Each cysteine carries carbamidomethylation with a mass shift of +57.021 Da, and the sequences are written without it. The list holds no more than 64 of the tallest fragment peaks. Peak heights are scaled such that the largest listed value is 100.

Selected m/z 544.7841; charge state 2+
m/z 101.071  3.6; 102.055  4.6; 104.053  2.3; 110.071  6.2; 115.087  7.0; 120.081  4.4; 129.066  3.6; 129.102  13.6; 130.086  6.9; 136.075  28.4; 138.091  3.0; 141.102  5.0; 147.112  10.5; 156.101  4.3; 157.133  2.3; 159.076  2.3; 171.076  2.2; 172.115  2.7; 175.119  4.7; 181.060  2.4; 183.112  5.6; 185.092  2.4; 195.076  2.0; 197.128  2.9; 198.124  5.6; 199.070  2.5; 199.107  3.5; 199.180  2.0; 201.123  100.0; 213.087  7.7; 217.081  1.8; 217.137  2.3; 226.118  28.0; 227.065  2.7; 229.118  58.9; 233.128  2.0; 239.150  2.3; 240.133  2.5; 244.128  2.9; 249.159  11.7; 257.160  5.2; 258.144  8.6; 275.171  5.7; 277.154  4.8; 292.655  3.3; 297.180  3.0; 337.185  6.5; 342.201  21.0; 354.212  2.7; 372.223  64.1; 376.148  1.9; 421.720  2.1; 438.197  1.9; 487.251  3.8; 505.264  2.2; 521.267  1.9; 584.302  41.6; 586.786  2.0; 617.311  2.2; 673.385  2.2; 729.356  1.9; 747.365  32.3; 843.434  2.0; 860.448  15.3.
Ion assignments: immonium Q = 101.071, y1-H2O = 129.102, y1-NH3 = 130.086, immonium Y = 136.075, y1 = 147.112, int(PD-CO) = 185.092, int(PQ-CO) = 198.124, a2 = 201.123, int(PD) = 213.087, int(PQ) = 226.118, b2 = 229.118, y4++ = 244.128, int(LY-CO) = 249.159, y2-H2O = 257.160, y2-NH3 = 258.144, y2 = 275.171, int(LY) = 277.154, y5++ = 292.655, b3 = 342.201, y3-H2O = 354.212, y3 = 372.223, int(YPD) = 376.148, y7-H2O++ = 421.720, int(PDPQ) = 438.197, y4 = 487.251, b4 = 505.264, y5 = 584.302, y6-H2O = 729.356, y6 = 747.365, y7 = 860.448
Sequence: DLLYPDPQK 99%
Theoretical neutral mass: 1087.5550 Da
Cleavages seen: 7 of 8
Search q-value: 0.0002
Source protein: 40S ribosomal protein S27, putative (bma-rps-27, A0A0J9XNT3)
Protein positions: 6-14
Species: Brugia malayi
Observed mass: 1087.554 Da
Stretches of unproven order: D1-L2

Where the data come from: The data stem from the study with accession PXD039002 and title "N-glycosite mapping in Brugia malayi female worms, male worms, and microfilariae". The sample analysed here came from Brugia malayi. Sample conditions: material: whole worms; time: adult male; treatment: PNGase F deglycosylation in 18O water; extract: total tryptic peptides (no enrichment). The enzyme used for digestion was trypsin. Instrument | Q Exactive.